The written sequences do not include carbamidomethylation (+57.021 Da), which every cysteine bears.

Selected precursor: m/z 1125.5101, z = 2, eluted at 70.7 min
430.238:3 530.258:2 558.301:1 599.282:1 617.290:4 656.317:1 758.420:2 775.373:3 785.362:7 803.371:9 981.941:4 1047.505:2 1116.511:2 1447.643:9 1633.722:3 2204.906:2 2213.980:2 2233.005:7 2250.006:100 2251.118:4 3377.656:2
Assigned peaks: {"y(4)": 430.238, "y(5)": 558.301, "y(7)": 758.420, "y(13)": 1447.643, "y(14)": 1633.722, "y(17)²⁺": 981.941, "b(4)": 530.258, "b(5)": 617.290, "b(6)": 803.371, "b(5)-H2O": 599.282, "b(6)-H2O": 785.362, "a(6)": 775.373, "prec-H2O²⁺": 1116.511, "prec": 2250.006}
Potential peptides:
- TWIESWPTSDECSIQGPTR - 90%
Formula: C97H144N26O34S; Monoisotopic mass: 2249.0059 Da; Explained intensity: 88%; Measured neutral mass: 2249.006 Da; Residues whose order the peaks leave open: T1-W2, I3-E4, P7-C12, S13-I14, G16-R19

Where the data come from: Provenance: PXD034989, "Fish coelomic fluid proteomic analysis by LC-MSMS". Proteolysis: trypsin. Note that the instrument was timsTOF Pro.